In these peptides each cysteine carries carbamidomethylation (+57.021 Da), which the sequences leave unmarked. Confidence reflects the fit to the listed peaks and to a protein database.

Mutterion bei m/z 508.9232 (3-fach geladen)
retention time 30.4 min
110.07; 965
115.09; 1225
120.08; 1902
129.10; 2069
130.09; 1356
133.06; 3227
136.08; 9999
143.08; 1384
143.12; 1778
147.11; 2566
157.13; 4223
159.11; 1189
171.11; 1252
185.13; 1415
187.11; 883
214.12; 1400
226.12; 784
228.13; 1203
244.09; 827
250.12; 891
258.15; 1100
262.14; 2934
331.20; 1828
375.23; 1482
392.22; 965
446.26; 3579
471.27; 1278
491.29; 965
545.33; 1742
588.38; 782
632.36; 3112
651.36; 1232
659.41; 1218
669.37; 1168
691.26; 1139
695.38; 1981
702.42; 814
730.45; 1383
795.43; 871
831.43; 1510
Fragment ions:
mz,ion
136.08,imm Y
446.26,y4
632.36,y6
262.14,y2
147.11,y1
129.10,y1-H2O
545.33,y5
375.23,y3
130.09,y1-NH3
258.15,internal-SVA
795.43,y7
Call: ITQNGTDYSVAIDK
Match probability: 99%
Formula: C65H105N17O25
Monoisotopic mass: 1523.7468 Da
Mass error: +0.7 ppm
Matched intensity: 43%
Backbone bonds with an ion: 7 of 13
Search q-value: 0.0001
Source protein: Flagellar hook-associated protein 2 (fliD, Q884Y5)
Protein positions: 134-147
Neutral mass: 1523.748 Da
Residues the ladder does not order: I1-D7

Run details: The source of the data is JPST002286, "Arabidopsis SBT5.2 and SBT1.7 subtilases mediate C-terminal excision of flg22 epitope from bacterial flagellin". The peptides result from digestion with trypsin. These are HCD spectra acquired on Q Exactive.